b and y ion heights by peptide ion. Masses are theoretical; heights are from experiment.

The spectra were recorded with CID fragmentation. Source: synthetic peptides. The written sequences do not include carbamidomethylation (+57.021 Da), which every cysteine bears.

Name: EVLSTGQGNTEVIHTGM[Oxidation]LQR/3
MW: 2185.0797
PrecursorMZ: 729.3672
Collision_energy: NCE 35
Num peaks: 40
229.118 5 b2+
282.152 1 y4++
303.178 1 y2+
342.202 8 b3+
361.187 1 y6++
416.262 1 y3+
429.234 3 b4+
429.716 3 y7++
486.258 2 y8++
530.282 2 b5+
535.792 6 y9++
563.297 1 y4+
587.304 5 b6+
600.314 3 y10++
620.318 5 y5+
650.838 5 y11++
707.859 9 y12++
715.362 4 b7+
721.366 3 y6+
733.368 1 b14++
736.370 11 y13++
772.384 1 b8+
800.399 16 y14++
812.402 1 b16++
828.910 100 y15++
858.425 4 y7+
879.434 67 y16++
886.427 1 b9+
922.950 84 y17++
971.509 3 y8+
979.492 47 y18++
987.474 1 b10+
1006.491 1 b19++
1029.026 1 y19++
1070.578 1 y9+
1116.517 1 b11+
1199.620 1 y10+
1215.585 1 b12+
1300.668 1 y11+
1328.669 1 b13+

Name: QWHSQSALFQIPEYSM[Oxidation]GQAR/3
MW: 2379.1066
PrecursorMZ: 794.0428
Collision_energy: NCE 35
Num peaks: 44
246.156 2 y2+
270.122 1 b4++
289.639 1 y5++
315.145 1 b2+
333.155 1 y6++
413.186 1 b7++
431.236 3 y4+
452.204 2 b3+
469.728 2 b8++
479.208 1 y8++
527.735 69 y9++
539.236 1 b4+
543.262 8 b9++
578.271 4 y5+
584.277 10 y10++
607.291 42 b10++
648.306 8 y11++
663.833 95 b11++
665.304 18 y6+
667.295 4 b5+
712.359 9 b12++
721.840 9 y12++
754.327 5 b6+
778.382 5 y13++
825.364 2 b7+
828.367 6 y7+
858.412 7 b14++
901.928 6 b15++
921.446 2 y16++
938.448 5 b8+
957.409 5 y8+
964.962 67 y17++
975.446 7 b16++
1033.492 2 y18++
1054.462 100 y9+
1067.986 2 b18++
1085.516 4 b9+
1103.505 5 b19++
1167.546 3 y10+
1213.575 3 b10+
1295.605 1 y11+
1326.659 21 b11+
1442.673 2 y12+
1552.754 1 b13+

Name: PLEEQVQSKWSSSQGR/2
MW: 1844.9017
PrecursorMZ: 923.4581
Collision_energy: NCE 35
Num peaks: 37
340.187 10 b3+
360.199 3 y3+
447.231 6 y4+
468.238 3 y8++
469.229 15 b4+
511.754 1 y9++
520.275 1 b9++
534.263 16 y5+
575.784 1 y10++
597.288 21 b5+
613.314 1 b10++
621.295 55 y6+
689.347 7 y12++
696.356 22 b6+
700.346 1 b12++
753.868 15 y13++
807.374 100 y7+
818.390 40 y14++
824.415 14 b7+
836.402 1 b15++
874.932 13 y15++
911.447 6 b8+
935.469 25 y8+
1022.501 61 y9+
1039.542 22 b9+
1150.560 62 y10+
1225.621 17 b10+
1249.628 36 y11+
1312.653 8 b11+
1377.687 18 y12+
1399.685 4 b12+
1486.717 2 b13+
1506.729 7 y13+
1614.776 4 b14+
1635.772 4 y14+
1671.797 2 b15+
1748.856 1 y15+

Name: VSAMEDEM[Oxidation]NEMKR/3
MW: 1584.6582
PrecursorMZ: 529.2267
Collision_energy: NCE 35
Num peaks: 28
175.119 1 y1+
187.108 4 b2+
258.145 1 b3+
282.152 1 y4++
303.214 1 y2+
339.174 1 y5++
389.185 1 b4+
412.691 1 y6++
434.254 1 y3+
477.213 3 y7++
518.228 1 b5+
534.726 1 y8++
563.297 1 y4+
599.247 16 y9++
633.255 1 b6+
664.768 16 y10++
677.340 1 y5+
700.286 100 y11++
706.281 1 b12++
743.802 54 y12++
762.297 1 b7+
824.375 1 y6+
909.333 1 b8+
953.418 1 y7+
1023.376 1 b9+
1068.445 1 y8+
1197.487 1 y9+
1283.459 1 b11+

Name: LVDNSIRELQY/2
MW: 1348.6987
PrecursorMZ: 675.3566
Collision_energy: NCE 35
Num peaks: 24
213.160 2 b2+
310.140 12 y2+
328.187 2 b3+
423.224 2 y3+
442.230 2 b4+
464.248 5 b8++
511.767 2 y8++
520.790 22 b9++
529.262 11 b5+
552.266 4 y4+
569.280 2 y9++
584.820 100 b10++
618.815 1 y10++
642.346 4 b6+
708.367 9 y5+
798.447 8 b7+
821.452 4 y6+
908.484 2 y7+
927.489 9 b8+
1022.527 3 y8+
1040.573 42 b9+
1137.553 8 y9+
1168.632 5 b10+
1236.622 1 y10+

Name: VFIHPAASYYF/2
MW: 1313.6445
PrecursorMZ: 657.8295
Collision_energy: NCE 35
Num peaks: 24
247.144 3 b2+
329.150 42 y2+
333.192 3 b6++
360.228 2 b3+
412.227 1 b8++
492.213 21 y3+
493.758 38 b9++
497.287 6 b4+
534.761 3 y9++
575.290 100 b10++
579.245 5 y4+
594.340 4 b5+
608.295 4 y10++
650.282 3 y5+
665.377 4 b6+
721.319 1 y6+
736.414 9 b7+
818.372 6 y7+
823.446 8 b8+
955.431 4 y8+
986.509 50 b9+
1068.515 2 y9+
1149.573 30 b10+
1215.583 1 y10+

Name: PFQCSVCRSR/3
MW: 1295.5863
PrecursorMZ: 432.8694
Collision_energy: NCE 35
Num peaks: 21
175.119 1 y1+
209.630 1 y3++
245.128 12 b2+
262.151 1 y2+
289.645 1 y4++
339.179 1 y5++
373.187 2 b3+
382.695 1 y6++
418.252 1 y3+
462.711 8 y7++
518.229 10 b8++
526.740 100 y8++
533.218 1 b4+
561.745 1 b9++
578.283 1 y4+
600.274 47 y9++
620.250 1 b5+
677.351 1 y5+
719.318 1 b6+
879.349 1 b7+
924.414 1 y7+

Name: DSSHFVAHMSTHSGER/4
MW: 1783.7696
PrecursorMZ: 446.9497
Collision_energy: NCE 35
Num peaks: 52
175.119 50 y1+
181.095 3 y3++
203.066 23 b2+
214.082 2 b4++
224.611 27 y4++
229.445 4 y6+++
258.456 13 y7+++
287.616 5 b5++
290.098 4 b3+
293.141 20 y5++
294.468 2 b8+++
302.136 5 y8+++
304.162 23 y2+
337.151 9 b6++
338.148 5 b9+++
347.823 61 y9+++
361.183 48 y3+
371.502 32 y10+++
372.669 19 b7++
387.180 72 y7++
404.524 53 y11+++
427.157 79 b4+
441.199 84 b8++
448.215 4 y4+
452.701 29 y8++
453.547 25 y12+++
475.539 52 b13+++
494.546 6 b14+++
499.233 100 y13+++
506.719 21 b9++
521.230 68 y9++
550.235 6 b10++
556.749 65 y10++
557.255 65 y15+++
574.226 12 b5+
585.274 17 y5+
600.759 14 b11++
606.283 17 y11++
669.288 6 b12++
673.294 22 b6+
679.817 21 y12++
686.322 5 y6+
712.804 4 b13++
744.331 42 b7+
748.347 3 y13++
773.354 11 y7+
791.863 2 y14++
805.836 1 b15++
881.390 3 b8+
904.394 3 y8+
1012.431 1 b9+
1200.510 1 b11+

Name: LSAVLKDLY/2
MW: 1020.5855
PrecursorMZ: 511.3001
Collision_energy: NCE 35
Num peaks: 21
182.081 35 y1+
201.123 23 b2+
272.160 10 b3+
295.165 6 y2+
326.189 3 y5++
364.221 2 b7++
371.229 32 b4+
375.723 1 y6++
410.192 3 y3+
411.242 8 y7++
420.763 8 b8++
454.758 2 y8++
484.313 20 b5+
538.287 36 y4+
612.408 5 b6+
651.371 96 y5+
727.435 10 b7+
750.440 34 y6+
821.477 79 y7+
840.519 100 b8+
908.509 13 y8+

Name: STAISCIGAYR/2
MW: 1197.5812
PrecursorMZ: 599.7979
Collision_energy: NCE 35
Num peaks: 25
175.119 3 y1+
189.087 1 b2+
260.124 11 b3+
290.166 1 y5++
338.182 17 y2+
370.181 1 y6++
373.208 18 b4+
409.219 15 y3+
413.697 1 y7++
460.240 7 b5+
466.241 45 y4+
470.239 4 y8++
505.758 26 y9++
556.282 3 y10++
579.325 17 y5+
620.271 5 b6+
733.355 14 b7+
739.356 26 y6+
790.376 7 b8+
826.388 100 y7+
861.413 8 b9+
939.472 18 y8+
1010.509 14 y9+
1024.477 8 b10+
1111.556 1 y10+

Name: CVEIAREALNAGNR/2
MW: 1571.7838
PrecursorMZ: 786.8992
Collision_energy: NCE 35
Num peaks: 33
260.106 6 b2+
289.162 2 y2+
346.183 6 y3+
358.196 1 y7++
389.149 25 b3+
417.220 12 y4+
422.717 1 y8++
465.229 1 b8++
500.768 8 y9++
502.233 7 b4+
521.771 3 b9++
531.263 20 y5+
536.286 7 y10++
573.270 3 b5+
592.828 100 y11++
614.311 5 b11++
644.347 17 y6+
657.350 8 y12++
706.884 7 y13++
715.385 48 y7+
729.371 19 b6+
844.427 36 y8+
858.414 26 b7+
929.451 13 b8+
1000.528 2 y9+
1042.535 28 b9+
1071.565 2 y10+
1156.578 19 b10+
1184.649 1 y11+
1227.615 13 b11+
1284.636 10 b12+
1313.692 3 y12+
1398.679 27 b13+